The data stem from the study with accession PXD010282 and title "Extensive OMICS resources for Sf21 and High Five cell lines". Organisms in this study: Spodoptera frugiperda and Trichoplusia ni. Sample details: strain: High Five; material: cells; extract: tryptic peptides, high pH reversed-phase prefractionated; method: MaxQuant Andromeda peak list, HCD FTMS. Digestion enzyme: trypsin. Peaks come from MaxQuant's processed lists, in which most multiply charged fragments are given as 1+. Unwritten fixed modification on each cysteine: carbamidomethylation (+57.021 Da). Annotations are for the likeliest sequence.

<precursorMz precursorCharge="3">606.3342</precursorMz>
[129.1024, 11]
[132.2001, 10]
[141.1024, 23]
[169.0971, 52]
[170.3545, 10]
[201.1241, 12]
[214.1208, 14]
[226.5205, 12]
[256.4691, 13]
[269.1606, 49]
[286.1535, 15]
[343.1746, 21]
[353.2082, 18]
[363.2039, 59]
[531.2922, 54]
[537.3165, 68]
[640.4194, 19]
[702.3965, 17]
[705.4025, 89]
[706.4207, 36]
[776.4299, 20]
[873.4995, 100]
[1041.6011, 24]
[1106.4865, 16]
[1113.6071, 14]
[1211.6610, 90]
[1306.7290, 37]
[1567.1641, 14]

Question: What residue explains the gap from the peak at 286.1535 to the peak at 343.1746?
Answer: For a gap of 57.0211, the match is glycine (G), with residue mass 57.0215.

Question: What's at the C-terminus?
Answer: The residue is arginine (R).

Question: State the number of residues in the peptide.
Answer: It contains 19 residues.

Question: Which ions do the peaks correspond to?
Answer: y5 537.32, y5²⁺ 269.16, y7 705.40, y7²⁺ 353.21, y8 776.43, y9 873.50, y11 1041.60, y14 1306.73, y15²⁺ 702.40, b2 286.15, b3 343.17, internal AP-CO 141.10, internal AP 169.10, internal APPP 363.20, internal PPPAPA 531.29

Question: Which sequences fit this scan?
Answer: VWGAPPPAPAPAPAPAPPR
Confidence: 99%

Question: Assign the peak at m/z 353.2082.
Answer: Peak m/z 353.2082 -> y7²⁺: the last 7 residues (PAPAPPR), charge 2+.